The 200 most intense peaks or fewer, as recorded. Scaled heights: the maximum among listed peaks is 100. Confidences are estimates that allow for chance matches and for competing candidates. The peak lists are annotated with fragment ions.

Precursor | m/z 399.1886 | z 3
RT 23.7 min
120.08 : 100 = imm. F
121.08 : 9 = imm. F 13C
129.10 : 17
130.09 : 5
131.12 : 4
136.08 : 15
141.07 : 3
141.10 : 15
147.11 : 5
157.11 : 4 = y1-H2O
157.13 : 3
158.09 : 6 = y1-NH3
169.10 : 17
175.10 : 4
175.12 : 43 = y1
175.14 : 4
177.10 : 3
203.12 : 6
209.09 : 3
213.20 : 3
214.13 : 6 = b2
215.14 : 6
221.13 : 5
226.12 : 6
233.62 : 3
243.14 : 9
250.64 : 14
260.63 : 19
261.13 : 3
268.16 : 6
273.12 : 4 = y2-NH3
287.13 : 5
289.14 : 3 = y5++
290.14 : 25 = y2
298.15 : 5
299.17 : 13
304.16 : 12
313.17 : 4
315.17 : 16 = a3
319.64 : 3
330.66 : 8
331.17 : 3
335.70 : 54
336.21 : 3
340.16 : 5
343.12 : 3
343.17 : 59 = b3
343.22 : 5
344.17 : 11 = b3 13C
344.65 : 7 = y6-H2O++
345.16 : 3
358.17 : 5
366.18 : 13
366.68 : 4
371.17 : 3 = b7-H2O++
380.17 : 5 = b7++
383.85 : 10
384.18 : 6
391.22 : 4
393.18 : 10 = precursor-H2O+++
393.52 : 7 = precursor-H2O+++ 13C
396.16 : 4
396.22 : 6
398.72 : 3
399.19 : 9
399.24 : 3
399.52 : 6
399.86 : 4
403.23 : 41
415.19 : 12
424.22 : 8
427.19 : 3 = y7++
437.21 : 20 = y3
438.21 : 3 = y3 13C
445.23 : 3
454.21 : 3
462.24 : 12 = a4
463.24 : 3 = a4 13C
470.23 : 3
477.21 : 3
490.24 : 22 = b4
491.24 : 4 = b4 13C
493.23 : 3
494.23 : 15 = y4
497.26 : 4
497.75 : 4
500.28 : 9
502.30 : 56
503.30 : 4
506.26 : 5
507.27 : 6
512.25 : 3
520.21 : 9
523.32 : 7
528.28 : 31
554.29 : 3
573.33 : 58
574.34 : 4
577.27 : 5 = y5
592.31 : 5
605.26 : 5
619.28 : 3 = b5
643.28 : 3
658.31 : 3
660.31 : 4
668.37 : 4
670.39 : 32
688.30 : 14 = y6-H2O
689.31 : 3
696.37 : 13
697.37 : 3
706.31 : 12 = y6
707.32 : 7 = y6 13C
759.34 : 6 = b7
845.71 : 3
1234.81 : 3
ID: RGEFET[Dehydrated]GFDR
How sure: 0.90
Modifications: dehydration on T6; Monoisotopic mass: 1194.5418 Da; Mass error: +1.8 ppm; Explained intensity: 38%; Bond coverage: 8 of 9; From protein: Tr-type G domain-containing protein (erfa-3, O45622); Protein's organism: Caenorhabditis elegans

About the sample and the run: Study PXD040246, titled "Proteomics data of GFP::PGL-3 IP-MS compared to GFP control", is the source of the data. Species sampled: Caenorhabditis elegans. Immunoprecipitation-mass spectrometry was used to identify protein components of PGL granules in heat-stressed Caenorhabditis elegans embryos. GFP::PGL-3 was pulled down with GFP-Trap beads from extracts of embryos grown at 26 °C and compared with a GFP-only control pull-down. Sample details: material: embryos; treatment: heat stress (26 °C); extract: GFP-Trap immunoprecipitation. The digesting enzyme was trypsin. Spectra from Orbitrap Exploris 480, fragmentation method HCD.